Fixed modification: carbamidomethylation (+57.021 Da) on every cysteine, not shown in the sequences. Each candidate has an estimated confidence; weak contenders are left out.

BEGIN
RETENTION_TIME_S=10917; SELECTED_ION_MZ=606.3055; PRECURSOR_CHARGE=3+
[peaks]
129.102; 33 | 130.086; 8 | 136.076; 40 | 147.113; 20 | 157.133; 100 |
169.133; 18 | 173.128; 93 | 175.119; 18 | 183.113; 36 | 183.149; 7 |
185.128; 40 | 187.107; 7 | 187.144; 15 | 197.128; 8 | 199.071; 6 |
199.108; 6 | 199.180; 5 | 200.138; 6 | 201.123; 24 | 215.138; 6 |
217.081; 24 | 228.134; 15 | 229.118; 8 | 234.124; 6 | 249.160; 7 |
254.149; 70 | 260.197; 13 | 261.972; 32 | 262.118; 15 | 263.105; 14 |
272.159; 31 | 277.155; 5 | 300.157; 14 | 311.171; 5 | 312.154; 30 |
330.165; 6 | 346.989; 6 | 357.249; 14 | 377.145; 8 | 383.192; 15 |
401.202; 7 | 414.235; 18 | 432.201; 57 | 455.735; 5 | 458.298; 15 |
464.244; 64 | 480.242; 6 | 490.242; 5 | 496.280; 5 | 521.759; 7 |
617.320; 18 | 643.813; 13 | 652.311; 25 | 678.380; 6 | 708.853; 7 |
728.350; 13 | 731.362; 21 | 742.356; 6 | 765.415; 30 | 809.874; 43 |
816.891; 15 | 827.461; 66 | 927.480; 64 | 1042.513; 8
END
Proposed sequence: ALDTLNFDPVNGKPCR
Estimated confidence: very strong
PTMs: only the fixed ones | Monoisotopic mass: 1815.8938 Da | Mass error: +0.5 ppm | Backbone bonds with an ion: 10 of 15 | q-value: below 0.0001 | Order not shown by the fragments: A1-L2, N6-F7, P9-V10, G12-K13, P14-C15
Labelled peaks:
a2: 157.133
y1: 175.119
b2: 185.128
a3: 272.159
b3: 300.157
int(PVN): 311.171
int(DPV): 312.154
int(LDT): 330.165
int(NFD): 377.145
b4-H2O: 383.192
b4: 401.202
y3: 432.201
y8-NH3++: 455.735
y8++: 464.244
b5-H2O: 496.280
y9++: 521.759
y5: 617.320
y11++: 652.311
y12++: 708.853
y6: 731.362
y14++: 816.891
y8: 927.480
y9: 1042.513

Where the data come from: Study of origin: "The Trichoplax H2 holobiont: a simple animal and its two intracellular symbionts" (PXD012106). The material is from Trichoplax sp. H2. Sample conditions: material: whole animals. The peptides result from digestion with trypsin. Recorded with HCD fragmentation (instrument: Q Exactive).